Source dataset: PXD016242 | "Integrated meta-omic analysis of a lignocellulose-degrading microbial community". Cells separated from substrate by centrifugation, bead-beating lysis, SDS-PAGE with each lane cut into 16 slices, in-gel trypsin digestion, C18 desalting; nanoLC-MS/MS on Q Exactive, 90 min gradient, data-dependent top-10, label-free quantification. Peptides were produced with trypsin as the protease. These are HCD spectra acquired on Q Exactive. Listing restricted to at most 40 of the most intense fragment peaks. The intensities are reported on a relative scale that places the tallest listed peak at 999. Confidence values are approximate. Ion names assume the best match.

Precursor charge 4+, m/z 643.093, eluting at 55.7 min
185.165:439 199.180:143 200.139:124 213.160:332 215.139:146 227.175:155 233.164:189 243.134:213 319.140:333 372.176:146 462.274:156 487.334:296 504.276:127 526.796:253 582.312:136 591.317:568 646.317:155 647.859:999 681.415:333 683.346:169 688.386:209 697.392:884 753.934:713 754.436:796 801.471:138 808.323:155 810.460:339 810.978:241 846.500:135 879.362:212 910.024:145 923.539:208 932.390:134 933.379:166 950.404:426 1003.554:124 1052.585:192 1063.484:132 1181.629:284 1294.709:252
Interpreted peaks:
| m/z | ion |
|---|---|
| 185.17 | int. LV-28 |
| 199.18 | int. IL-28 |
| 200.14 | y3-17^2 |
| 213.16 | int. LV |
| 215.14 | int. LE-28 |
| 227.18 | int. IL |
| 243.13 | int. LE |
| 319.14 | b3 |
| 372.18 | int. LEE |
| 462.27 | y7^2 |
| 487.33 | y4 |
| 526.80 | y8^2 |
| 582.31 | y9-18^2 |
| 591.32 | y9^2 |
| 647.86 | y10^2 |
| 681.42 | y5 |
| 688.39 | y11-18^2 |
| 697.39 | y11^2 |
| 753.93 | y12^2 |
| 754.44 | y12^2 iso1 |
| 801.47 | y13-18^2 |
| 808.32 | b8 |
| 810.46 | y6 |
| 879.36 | b9 |
| 910.02 | y16^2 |
| 923.54 | y7 |
| 932.39 | b10-18 |
| 933.38 | b10-17 |
| 950.40 | b10 |
| 1052.59 | y8 |
| 1063.48 | b11 |
| 1181.63 | y9 |
| 1294.71 | y10 |
Assignment: NGFVM(ox)GEGAAILVLEELEH(cam)ALKR (85%)
Modified residues: oxidation on M5 and carbamidomethylation on H19
Molecular formula: C113H185N31O35S
Theoretical neutral mass: 2568.3370 Da
Backbone bonds with an ion: 14 of 22
Source protein: 3-oxoacyl-[acyl-carrier-protein] synthase 2 (Cthe_0932, A3DDY7)
Position in protein: 226-248
Order not fixed by the main ion series: N1-F3, V4-E7, A20-R23